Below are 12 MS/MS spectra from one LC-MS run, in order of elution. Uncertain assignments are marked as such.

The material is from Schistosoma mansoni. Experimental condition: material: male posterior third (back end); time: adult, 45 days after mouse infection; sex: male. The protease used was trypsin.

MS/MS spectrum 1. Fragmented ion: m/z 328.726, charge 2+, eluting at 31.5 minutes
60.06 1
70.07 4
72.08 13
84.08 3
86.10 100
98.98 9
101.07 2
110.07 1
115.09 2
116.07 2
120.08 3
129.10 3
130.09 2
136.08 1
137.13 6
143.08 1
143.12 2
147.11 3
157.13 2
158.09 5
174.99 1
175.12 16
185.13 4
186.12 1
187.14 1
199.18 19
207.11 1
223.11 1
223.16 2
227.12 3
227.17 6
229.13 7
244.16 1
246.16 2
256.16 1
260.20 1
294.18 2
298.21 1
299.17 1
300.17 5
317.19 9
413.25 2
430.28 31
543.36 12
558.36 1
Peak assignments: -
Sequence: no confident match
Observed mass: 655.437 Da

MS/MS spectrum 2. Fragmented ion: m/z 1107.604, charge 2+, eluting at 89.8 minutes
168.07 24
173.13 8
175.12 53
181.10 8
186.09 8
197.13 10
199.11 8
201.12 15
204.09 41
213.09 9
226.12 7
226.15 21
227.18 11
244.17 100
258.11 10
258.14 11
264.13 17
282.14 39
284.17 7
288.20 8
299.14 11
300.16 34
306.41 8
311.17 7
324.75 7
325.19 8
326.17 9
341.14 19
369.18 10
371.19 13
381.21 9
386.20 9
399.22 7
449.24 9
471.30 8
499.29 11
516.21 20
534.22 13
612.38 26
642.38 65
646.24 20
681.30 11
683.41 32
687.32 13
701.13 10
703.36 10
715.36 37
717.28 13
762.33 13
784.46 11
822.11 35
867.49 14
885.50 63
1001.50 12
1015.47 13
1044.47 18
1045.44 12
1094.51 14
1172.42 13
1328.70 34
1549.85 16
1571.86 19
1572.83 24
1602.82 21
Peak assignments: -
Sequence: not identified
Observed mass: 2213.193 Da

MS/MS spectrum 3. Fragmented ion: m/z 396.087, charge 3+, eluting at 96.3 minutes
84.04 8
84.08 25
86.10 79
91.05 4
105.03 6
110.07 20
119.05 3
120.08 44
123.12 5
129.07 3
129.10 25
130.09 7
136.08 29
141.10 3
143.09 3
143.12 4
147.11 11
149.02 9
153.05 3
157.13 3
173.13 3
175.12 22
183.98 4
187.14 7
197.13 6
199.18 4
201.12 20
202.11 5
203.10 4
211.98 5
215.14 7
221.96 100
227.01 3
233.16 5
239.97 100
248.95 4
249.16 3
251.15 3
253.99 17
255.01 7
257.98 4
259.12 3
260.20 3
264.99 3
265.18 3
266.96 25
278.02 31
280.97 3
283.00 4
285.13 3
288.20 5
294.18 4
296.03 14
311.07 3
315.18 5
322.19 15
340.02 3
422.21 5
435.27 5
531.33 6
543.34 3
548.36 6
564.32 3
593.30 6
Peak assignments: -
Sequence: unknown
Observed mass: 1185.239 Da

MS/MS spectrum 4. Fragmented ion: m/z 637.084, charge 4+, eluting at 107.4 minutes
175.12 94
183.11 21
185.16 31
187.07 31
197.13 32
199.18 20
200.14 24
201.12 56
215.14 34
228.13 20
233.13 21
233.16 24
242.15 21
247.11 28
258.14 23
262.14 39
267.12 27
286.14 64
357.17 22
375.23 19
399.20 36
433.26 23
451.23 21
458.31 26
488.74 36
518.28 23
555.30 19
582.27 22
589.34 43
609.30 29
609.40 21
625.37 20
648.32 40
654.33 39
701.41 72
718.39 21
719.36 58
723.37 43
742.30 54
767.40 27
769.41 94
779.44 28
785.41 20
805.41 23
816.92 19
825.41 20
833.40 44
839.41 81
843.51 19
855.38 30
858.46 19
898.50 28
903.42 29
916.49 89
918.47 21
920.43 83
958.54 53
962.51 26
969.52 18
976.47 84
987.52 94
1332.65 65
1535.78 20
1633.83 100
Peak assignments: -
Sequence: unknown
Observed mass: 2544.307 Da

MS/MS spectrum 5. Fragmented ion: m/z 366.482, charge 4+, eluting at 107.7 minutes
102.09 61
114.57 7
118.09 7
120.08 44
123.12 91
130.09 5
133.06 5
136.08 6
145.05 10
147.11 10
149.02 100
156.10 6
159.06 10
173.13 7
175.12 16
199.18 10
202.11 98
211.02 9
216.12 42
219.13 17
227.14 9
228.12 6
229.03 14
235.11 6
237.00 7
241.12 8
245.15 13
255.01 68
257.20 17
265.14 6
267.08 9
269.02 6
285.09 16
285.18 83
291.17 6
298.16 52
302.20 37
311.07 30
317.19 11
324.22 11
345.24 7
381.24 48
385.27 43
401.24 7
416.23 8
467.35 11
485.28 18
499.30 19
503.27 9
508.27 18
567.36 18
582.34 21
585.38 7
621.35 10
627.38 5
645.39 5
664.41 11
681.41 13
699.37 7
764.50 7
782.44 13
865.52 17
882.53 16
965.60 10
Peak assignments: -
Sequence: no confident match
Observed mass: 1461.899 Da

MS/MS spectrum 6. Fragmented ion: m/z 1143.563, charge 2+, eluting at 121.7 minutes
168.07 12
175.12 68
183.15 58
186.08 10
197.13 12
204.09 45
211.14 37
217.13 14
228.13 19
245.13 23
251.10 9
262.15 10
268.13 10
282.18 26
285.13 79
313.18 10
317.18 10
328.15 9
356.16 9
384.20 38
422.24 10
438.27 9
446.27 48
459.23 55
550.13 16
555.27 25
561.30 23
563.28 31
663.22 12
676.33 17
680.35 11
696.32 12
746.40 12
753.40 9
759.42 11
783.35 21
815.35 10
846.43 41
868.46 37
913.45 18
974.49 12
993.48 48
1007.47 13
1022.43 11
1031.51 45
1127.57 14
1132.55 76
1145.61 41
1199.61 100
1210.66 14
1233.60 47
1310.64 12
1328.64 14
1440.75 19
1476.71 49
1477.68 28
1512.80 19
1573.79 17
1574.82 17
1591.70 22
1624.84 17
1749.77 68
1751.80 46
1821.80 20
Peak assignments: -
Sequence: no confident match
Observed mass: 2285.111 Da

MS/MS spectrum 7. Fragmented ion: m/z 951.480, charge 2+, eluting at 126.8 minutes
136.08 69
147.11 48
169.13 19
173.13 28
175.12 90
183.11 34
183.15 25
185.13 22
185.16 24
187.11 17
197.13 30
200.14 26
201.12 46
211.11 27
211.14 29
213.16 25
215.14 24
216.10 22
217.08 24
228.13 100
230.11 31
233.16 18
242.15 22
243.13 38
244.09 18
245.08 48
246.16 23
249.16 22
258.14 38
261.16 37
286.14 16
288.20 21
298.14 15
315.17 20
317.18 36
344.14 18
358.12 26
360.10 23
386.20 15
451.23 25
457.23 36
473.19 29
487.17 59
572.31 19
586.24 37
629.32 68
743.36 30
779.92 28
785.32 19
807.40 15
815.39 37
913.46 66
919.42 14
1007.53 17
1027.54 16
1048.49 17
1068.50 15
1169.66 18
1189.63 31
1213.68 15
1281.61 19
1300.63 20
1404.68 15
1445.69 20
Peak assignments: -
Sequence: no peptide assigned
Observed mass: 1900.945 Da

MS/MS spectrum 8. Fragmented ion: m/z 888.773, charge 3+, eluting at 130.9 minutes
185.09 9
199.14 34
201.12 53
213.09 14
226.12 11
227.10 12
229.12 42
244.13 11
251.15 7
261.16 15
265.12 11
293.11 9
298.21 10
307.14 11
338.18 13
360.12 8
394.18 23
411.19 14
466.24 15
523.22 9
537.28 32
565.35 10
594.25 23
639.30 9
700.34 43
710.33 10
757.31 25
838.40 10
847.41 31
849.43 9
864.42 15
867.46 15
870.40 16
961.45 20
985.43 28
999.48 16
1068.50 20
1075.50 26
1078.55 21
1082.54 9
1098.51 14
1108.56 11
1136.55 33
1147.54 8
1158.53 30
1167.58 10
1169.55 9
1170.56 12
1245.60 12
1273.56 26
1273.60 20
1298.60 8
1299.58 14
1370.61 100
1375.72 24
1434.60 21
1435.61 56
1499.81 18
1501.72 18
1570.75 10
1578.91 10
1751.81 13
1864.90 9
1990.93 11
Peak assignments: -
Sequence: not identified
Observed mass: 2663.297 Da

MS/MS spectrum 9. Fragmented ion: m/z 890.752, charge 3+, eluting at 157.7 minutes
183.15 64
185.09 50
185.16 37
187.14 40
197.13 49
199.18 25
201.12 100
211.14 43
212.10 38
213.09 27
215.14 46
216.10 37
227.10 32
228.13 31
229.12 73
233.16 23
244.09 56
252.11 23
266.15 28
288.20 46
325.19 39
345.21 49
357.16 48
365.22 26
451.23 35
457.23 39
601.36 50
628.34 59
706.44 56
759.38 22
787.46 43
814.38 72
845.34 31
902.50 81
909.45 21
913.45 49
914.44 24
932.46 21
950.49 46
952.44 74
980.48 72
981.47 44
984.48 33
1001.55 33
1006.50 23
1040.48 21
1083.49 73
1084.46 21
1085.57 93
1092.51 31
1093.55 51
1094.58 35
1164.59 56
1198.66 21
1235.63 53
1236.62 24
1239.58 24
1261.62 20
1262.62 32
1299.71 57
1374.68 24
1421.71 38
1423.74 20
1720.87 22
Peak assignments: -
Sequence: none found
Observed mass: 2669.234 Da

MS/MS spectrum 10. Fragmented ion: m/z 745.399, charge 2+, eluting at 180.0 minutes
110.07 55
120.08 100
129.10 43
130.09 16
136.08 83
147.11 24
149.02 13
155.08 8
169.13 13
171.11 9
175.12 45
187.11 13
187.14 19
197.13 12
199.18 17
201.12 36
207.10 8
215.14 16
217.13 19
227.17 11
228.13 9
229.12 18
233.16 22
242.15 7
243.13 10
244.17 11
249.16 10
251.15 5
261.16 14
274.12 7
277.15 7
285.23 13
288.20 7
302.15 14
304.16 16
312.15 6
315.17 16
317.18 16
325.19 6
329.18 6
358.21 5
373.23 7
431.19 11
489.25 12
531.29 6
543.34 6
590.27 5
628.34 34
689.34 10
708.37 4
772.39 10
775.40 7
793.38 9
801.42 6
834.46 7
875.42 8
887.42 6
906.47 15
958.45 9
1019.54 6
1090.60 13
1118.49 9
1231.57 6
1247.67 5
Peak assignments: -
Sequence: none found
Observed mass: 1488.783 Da

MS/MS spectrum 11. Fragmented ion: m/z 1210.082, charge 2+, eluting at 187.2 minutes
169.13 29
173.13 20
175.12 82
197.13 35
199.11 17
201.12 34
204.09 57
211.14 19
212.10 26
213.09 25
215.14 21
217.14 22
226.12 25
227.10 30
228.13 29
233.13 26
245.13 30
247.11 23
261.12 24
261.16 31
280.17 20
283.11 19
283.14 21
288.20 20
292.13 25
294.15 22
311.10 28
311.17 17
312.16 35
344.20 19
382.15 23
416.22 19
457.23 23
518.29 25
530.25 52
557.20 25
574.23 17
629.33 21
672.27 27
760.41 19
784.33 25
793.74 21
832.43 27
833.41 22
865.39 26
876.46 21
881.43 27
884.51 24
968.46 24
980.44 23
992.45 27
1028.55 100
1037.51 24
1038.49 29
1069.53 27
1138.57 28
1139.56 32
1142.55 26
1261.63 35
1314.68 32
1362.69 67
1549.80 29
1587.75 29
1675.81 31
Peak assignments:
m/z 247.11: b2-CH4SO
m/z 261.16: y2
m/z 283.11: a2
m/z 311.10: b2
m/z 382.15: b3
m/z 518.29: y5
m/z 629.33: y6-NH3
m/z 832.43: y7
m/z 1028.55: y9
m/z 1587.75: b14
Sequence: M[+15.9949]YAGYPYPFGLDPVWQLSGNK (doubtful, 25%)
Observed mass: 2418.149 Da

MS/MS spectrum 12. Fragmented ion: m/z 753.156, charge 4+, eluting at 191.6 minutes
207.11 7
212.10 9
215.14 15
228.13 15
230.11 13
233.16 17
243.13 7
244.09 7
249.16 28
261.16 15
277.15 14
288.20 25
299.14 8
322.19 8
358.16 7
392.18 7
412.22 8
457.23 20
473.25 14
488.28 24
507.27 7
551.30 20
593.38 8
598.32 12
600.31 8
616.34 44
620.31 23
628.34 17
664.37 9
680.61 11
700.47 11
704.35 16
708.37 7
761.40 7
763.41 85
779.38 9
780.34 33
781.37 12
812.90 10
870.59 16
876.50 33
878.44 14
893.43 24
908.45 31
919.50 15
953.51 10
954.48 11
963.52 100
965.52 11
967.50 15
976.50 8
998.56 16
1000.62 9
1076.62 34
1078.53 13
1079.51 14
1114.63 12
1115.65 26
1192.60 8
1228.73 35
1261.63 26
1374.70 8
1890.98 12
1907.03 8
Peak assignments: -
Sequence: no peptide assigned
Observed mass: 3008.595 Da